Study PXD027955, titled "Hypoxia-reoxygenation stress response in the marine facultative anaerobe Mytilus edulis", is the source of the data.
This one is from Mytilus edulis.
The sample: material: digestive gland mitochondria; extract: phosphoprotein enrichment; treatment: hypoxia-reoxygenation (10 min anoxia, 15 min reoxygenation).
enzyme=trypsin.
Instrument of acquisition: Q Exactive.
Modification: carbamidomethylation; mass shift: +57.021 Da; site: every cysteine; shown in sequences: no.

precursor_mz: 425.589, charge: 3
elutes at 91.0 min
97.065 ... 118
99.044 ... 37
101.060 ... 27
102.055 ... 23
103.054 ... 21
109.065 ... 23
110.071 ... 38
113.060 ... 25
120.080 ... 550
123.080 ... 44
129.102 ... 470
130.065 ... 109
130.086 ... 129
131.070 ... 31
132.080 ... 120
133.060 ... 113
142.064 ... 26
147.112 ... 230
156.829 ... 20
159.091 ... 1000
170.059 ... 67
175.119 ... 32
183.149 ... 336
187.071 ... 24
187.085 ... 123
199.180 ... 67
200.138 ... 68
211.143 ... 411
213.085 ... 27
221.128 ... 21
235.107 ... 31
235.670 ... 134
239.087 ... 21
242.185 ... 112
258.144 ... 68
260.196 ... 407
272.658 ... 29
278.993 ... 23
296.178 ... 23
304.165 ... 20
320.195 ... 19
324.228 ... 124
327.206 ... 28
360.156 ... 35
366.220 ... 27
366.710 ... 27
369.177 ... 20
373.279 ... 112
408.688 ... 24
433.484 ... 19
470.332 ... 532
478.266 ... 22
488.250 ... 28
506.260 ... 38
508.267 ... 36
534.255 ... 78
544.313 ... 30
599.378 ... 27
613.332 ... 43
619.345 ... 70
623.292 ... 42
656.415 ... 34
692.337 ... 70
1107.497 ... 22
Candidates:
  IKETFWPILK 99%
Matched intensity: 72% | Bond coverage: 6 of 9 | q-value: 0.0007 | Order not shown by the fragments: I1-K2, E3-F5
Fragment assignments:
97.065 ... 118 "unknown"
99.044 ... 37 "unknown"
101.060 ... 27 "unknown"
102.055 ... 23 "Imm-E"
103.054 ... 21 "unknown"
109.065 ... 23 "unknown"
110.071 ... 38 "unknown"
113.060 ... 25 "unknown"
120.080 ... 550 "Imm-F"
123.080 ... 44 "unknown"
129.102 ... 470 "y1-H2O"
130.065 ... 109 "unknown"
130.086 ... 129 "y1-NH3"
131.070 ... 31 "unknown"
132.080 ... 120 "unknown"
133.060 ... 113 "unknown"
142.064 ... 26 "unknown"
147.112 ... 230 "y1"
156.829 ... 20 "unknown"
159.091 ... 1000 "Imm-W"
170.059 ... 67 "unknown"
175.119 ... 32 "unknown"
183.149 ... 336 "int PI-CO"
187.071 ... 24 "unknown"
187.085 ... 123 "unknown"
199.180 ... 67 "unknown"
200.138 ... 68 "unknown"
211.143 ... 411 "int PI"
213.085 ... 27 "unknown"
221.128 ... 21 "unknown"
235.107 ... 31 "unknown"
235.670 ... 134 "y4^2+"
239.087 ... 21 "unknown"
242.185 ... 112 "b2"
258.144 ... 68 "int KE"
260.196 ... 407 "y2"
272.658 ... 29 "unknown"
278.993 ... 23 "unknown"
296.178 ... 23 "unknown"
304.165 ... 20 "unknown"
320.195 ... 19 "y5-NH3^2+"
324.228 ... 124 "int PIL"
327.206 ... 28 "unknown"
360.156 ... 35 "unknown"
366.220 ... 27 "unknown"
366.710 ... 27 "unknown"
369.177 ... 20 "unknown"
373.279 ... 112 "y3"
408.688 ... 24 "unknown"
433.484 ... 19 "unknown"
470.332 ... 532 "y4"
478.266 ... 22 "unknown"
488.250 ... 28 "unknown"
506.260 ... 38 "int KETF"
508.267 ... 36 "unknown"
534.255 ... 78 "unknown"
544.313 ... 30 "unknown"
599.378 ... 27 "unknown"
613.332 ... 43 "unknown"
619.345 ... 70 "b5"
623.292 ... 42 "unknown"
656.415 ... 34 "y5"
692.337 ... 70 "unknown"
1107.497 ... 22 "unknown"